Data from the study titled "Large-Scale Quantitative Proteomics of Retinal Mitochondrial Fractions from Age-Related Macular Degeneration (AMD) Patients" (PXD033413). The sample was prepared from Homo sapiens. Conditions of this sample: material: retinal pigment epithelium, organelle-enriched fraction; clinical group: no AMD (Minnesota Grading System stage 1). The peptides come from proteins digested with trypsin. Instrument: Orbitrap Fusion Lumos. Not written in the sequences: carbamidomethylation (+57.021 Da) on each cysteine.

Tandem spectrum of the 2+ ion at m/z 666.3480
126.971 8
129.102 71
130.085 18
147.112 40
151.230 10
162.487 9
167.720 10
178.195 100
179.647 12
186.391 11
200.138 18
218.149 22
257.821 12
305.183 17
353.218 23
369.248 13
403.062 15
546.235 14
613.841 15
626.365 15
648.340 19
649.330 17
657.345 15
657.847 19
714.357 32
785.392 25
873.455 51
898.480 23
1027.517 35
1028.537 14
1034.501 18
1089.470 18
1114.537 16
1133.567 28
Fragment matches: {"y1 +K": 147.112, "y2 +A": 218.149, "y3 +S": 305.183, "b7": 714.357, "b8 +A": 785.392, "b9 +L": 898.480, "b10 +E": 1027.517, "b11 +S": 1114.537, "y1-H2O": 129.102, "y1-NH3": 130.085, "y2-H2O": 200.138, "p-H2O++": 657.345, "p-NH3++": 657.847}
Rank 1: RLGNSADALESAK 99%
PTMs: none | Precursor mass error: -2.0 ppm | Share of listed intensity explained: 45% | Bonds covered: 6 of 12 | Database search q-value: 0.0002 | Species: Homo sapiens